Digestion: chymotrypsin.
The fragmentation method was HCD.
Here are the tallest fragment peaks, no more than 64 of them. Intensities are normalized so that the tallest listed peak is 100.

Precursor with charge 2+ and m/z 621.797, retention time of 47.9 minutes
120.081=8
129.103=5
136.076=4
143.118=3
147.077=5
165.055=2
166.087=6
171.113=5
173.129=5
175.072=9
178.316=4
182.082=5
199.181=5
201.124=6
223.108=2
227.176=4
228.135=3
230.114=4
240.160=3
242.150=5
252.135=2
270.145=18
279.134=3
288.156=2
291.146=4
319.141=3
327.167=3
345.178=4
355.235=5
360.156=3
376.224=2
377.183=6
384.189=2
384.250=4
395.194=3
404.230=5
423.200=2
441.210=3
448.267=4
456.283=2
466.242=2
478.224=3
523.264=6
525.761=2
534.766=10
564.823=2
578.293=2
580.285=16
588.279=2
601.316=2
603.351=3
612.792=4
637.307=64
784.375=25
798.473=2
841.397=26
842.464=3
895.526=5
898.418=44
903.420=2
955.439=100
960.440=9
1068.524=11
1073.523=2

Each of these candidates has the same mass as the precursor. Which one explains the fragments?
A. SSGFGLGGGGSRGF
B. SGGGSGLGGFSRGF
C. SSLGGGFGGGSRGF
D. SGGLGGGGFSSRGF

It's C: SSLGGGFGGGSRGF.

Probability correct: 0.99
Marked peaks:
| m/z | ion |
|---|---|
| 120.081 | imm(F) |
| 143.118 | int LG-CO |
| 147.077 | a2 |
| 166.087 | y1 |
| 171.113 | int LG |
| 173.129 | int SL-CO |
| 175.072 | b2 |
| 201.124 | int SL |
| 223.108 | y2 |
| 228.135 | int LGG |
| 270.145 | b3-H2O |
| 288.156 | b3 |
| 319.141 | int GGGF |
| 327.167 | b4-H2O |
| 345.178 | b4 |
| 384.189 | b5-H2O |
| 441.210 | b6-H2O |
| 466.242 | y4 |
| 478.224 | y11^2+ |
| 523.264 | y5 |
| 525.761 | y12-H2O^2+ |
| 534.766 | y12^2+ |
| 580.285 | y6 |
| 588.279 | b7-H2O |
| 612.792 | parent-H2O^2+ |
| 637.307 | y7 |
| 784.375 | y8 |
| 841.397 | y9 |
| 898.418 | y10 |
| 955.439 | y11 |
| 1068.524 | y12 |